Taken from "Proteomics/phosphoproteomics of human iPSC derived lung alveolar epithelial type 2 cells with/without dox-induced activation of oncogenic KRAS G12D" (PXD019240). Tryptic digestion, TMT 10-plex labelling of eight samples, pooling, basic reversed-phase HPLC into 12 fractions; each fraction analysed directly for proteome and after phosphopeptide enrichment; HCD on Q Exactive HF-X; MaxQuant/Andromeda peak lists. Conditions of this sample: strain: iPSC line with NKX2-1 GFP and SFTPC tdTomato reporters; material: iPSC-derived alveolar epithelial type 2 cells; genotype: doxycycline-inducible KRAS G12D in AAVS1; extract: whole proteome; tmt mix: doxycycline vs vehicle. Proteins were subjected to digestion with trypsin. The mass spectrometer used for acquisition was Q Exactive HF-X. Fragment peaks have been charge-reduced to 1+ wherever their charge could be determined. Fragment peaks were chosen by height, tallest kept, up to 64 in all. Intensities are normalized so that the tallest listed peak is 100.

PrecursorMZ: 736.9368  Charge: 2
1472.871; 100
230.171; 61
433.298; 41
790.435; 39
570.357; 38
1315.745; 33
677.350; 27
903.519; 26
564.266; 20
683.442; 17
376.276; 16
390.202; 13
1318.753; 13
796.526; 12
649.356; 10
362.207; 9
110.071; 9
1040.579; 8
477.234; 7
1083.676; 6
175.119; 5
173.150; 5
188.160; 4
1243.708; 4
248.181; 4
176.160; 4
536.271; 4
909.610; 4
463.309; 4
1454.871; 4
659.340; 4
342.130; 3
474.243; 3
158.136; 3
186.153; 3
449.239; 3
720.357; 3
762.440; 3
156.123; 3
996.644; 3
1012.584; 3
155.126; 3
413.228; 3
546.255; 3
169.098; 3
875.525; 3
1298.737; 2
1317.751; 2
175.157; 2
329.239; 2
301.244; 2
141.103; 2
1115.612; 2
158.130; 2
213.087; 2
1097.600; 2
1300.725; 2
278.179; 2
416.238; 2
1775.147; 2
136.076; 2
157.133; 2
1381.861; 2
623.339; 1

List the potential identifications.
[+229.1629]-C[+57.0215]SSILLHGK[+229.1629]
Assignment confidence: 99%

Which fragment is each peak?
[(376.276, "y1"), (433.298, "y2"), (570.357, "y3"), (683.442, "y4"), (796.526, "y5"), (909.610, "y6"), (996.644, "y7"), (1083.676, "y8"), (390.202, "b1"), (477.234, "b2"), (564.266, "b3"), (677.350, "b4"), (790.435, "b5"), (903.519, "b6"), (1040.579, "b7"), (1097.600, "b8"), (546.255, "b3-H2O"), (659.340, "b4-H2O"), (362.207, "a1"), (449.239, "a2"), (536.271, "a3"), (649.356, "a4"), (762.440, "a5"), (875.525, "a6"), (1012.584, "a7"), (1472.871, "prec"), (110.071, "immonium H"), (230.171, "cleaved tag")]

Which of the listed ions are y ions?
y1, y2, y3, y4, y5, y6, y7 and y8.

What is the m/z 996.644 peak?
The signal at m/z 996.644 is annotated y7: the last 7 residues (SILLHGK), charge 1+.